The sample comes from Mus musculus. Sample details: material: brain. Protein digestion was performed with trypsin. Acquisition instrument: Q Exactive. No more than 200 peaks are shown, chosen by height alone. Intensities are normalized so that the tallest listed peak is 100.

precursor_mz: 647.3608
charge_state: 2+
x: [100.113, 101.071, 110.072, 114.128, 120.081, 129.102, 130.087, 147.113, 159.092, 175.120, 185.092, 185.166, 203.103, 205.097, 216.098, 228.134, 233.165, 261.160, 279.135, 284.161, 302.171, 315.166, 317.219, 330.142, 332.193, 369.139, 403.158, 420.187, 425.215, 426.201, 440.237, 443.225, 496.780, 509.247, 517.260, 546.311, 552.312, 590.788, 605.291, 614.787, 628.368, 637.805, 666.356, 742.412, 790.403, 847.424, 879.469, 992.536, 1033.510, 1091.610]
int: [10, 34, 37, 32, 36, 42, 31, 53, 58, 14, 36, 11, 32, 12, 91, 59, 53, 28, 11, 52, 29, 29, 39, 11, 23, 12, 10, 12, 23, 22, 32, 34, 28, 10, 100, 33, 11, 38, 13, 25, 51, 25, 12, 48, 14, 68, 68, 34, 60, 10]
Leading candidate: TTVIHNPVDGIK
Confidence: secure
Modified residues: none
Intensity explained: 41%
Bond coverage: 7 of 11
Source protein: Calcium/calmodulin-dependent protein kinase type II subunit beta (Camk2b, P28652)
Residues: 381-392
Protein's organism: Mus musculus
Measured neutral mass: 1292.707 Da
Peptide ends: one end was not made by the enzyme
Assigned peaks: y8 at 879.469, y1 at 147.113, b3-H2O at 284.161, y6 at 628.368, y7 at 742.412, y1-H2O at 129.102, y3 at 317.219, imm. H at 110.072, b2-H2O at 185.092, y10 2+ at 546.311, b2 at 203.103, y8 2+ at 440.237, y1-NH3 at 130.087, b3 at 302.171, y9 2+ at 496.780, NPVD internal at 426.201, b6 at 666.356, b5 at 552.312, b10-NH3 2+ at 509.247, y10 at 1091.610